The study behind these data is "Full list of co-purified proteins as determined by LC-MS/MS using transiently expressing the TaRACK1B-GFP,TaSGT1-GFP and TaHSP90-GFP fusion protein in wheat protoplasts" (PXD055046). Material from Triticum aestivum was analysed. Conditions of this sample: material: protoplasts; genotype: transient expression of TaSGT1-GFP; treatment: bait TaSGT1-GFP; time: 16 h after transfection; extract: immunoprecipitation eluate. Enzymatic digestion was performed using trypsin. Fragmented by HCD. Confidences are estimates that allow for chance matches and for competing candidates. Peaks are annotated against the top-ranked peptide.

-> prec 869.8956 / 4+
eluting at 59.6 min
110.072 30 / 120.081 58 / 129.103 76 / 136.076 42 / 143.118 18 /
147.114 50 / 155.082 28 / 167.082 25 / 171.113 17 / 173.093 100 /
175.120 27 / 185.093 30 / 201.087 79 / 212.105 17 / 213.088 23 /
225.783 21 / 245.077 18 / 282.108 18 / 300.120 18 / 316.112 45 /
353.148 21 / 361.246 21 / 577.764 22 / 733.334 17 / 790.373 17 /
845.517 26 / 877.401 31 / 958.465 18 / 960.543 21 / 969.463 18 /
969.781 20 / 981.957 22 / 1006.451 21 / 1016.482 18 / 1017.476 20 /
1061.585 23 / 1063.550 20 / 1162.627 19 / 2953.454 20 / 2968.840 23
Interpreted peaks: 147.114 [y1 +K], 361.246 [y3 +TI], 845.517 [y9], 960.543 [y10 +D], 1061.585 [y11 +T], 1162.627 [y12 +T], 981.957 [y19^2], 1017.476 [y20^2 +A], 201.087 [b2 +AE], 316.112 [b3 +D], 129.103 [y1-H2O], 173.093 [a2], 143.118 [internal-VA-CO], 155.082 [internal-PG], 167.082 [internal-PS-H2O], 171.113 [internal-VA], 185.093 [internal-PS], 213.088 [internal-DP], 245.077 [internal-ED], 282.108 [internal-DPS-H2O], 300.120 [internal-DPS], 136.076 [Y immonium]
Putative peptide: AEDPSAPDLDTMTVAPGTDYTQTTDGGTGVITIK, carrying a potassium ion in place of a proton (+37.956 Da) at an undetermined site (confidence 40%)